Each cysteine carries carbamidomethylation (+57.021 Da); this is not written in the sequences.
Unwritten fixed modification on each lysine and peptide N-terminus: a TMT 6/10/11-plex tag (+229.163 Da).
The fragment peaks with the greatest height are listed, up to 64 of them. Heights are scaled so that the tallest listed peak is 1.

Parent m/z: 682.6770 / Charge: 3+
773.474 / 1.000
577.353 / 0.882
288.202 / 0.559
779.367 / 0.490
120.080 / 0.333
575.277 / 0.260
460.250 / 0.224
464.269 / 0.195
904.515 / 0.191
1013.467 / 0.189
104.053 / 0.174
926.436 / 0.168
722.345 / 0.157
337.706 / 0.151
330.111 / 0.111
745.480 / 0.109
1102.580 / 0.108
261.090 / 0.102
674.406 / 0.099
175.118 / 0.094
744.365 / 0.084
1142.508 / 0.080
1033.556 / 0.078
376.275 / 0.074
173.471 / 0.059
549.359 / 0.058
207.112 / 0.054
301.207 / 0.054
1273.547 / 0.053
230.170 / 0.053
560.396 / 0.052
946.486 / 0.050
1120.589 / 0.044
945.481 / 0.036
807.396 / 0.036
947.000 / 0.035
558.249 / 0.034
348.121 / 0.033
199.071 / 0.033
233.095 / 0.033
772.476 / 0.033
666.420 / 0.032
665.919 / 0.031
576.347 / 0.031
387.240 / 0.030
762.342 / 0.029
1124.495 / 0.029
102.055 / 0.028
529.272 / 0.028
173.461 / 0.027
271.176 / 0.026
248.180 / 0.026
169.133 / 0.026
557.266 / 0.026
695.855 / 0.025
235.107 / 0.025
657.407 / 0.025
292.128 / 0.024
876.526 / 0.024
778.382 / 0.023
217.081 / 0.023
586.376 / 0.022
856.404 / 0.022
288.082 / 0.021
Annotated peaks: b5 (773.47), b3 (577.35), y2 (288.20), y7 (779.37), immonium F (120.08), y5 (575.28), y4 (460.25), b2 (464.27), b6 (904.52), y9 (1013.47), immonium M (104.05), y8 (926.44), y6 (722.35), internal MES-H2O (330.11), a5 (745.48), b8-H2O (1102.58), internal ME (261.09), b4 (674.41), y1 (175.12), y10 (1142.51), b7 (1033.56), a3 (549.36), internal SF-CO (207.11), b1 (301.21), y11 (1273.55), whole tag (230.17), b8 (1120.59), y5-NH3 (558.25), internal MES (348.12), internal ES-H2O (199.07), internal ME-CO (233.10), y7-NH3 (762.34), y10-H2O (1124.50), immonium E (102.06), y2-NH3 (271.18), y5-H2O (557.27), internal SF (235.11), internal SFG (292.13), internal ES (217.08), internal N(+0.98)GD (288.08)
Call: AYLPVMESFGFN(+0.98)GDLR
Confidence in the match: 99%
Chemical formula: C91[13C]4H141N20[15N]O27S
Precursor error: -1.9 ppm
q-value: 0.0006
Order not fixed by the main ion series: G13-D14

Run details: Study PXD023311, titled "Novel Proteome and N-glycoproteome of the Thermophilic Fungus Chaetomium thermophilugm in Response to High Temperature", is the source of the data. Source organism: Thermochaetoides thermophila. Experimental condition: strain: CGMCC 3.17990; material: mycelium; medium: CCM medium; time: 3 days growth; temperature: 30, 50 and 55 °C mixed in one TMT set; fraction: 16. Digestion enzyme: trypsin. Measured on Q Exactive Plus (HCD).